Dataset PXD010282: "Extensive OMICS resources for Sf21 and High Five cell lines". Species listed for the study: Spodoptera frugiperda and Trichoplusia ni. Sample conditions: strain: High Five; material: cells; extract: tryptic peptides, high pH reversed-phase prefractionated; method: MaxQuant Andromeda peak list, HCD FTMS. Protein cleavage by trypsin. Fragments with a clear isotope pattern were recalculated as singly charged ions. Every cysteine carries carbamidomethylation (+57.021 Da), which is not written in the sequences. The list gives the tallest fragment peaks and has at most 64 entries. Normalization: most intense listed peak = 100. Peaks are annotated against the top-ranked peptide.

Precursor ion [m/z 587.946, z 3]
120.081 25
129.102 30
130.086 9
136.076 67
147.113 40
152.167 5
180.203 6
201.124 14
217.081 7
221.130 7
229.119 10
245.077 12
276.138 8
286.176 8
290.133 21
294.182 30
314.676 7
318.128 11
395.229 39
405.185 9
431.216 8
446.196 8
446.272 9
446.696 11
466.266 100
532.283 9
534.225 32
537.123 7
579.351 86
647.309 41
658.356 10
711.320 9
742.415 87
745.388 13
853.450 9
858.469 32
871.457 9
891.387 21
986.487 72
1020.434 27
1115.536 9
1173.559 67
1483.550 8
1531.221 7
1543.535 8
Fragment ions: 466.266 (y4), 742.415 (y6), 579.351 (y5), 986.487 (y8), 136.076 (immonium Y), 647.309 (b5), 147.113 (y1), 395.229 (y3), 534.225 (b4), 294.182 (y2), 129.102 (y1-18), 1020.434 (b8), 120.081 (immonium F), 891.387 (b7), 245.077 (internal ED), 853.450 (y7-18), 405.185 (b3), 871.457 (y7), 130.086 (y1-17), 1115.536 (y9), 446.196 (b7^2+), 286.176 (internal LAT), 276.138 (b2), 217.081 (internal ED-28)
Proposed peptide: M(ox)KEELEDEYLATFK
How sure: almost certain
Elemental formula: C78H120N16O28S | Theoretical neutral mass: 1760.8179 Da | Share of listed intensity explained: 74% | Backbone bonds with an ion: 12 of 13 | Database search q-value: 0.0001 | Neutral mass: 1760.816 Da | Order not fixed by the main ion series: M1-K2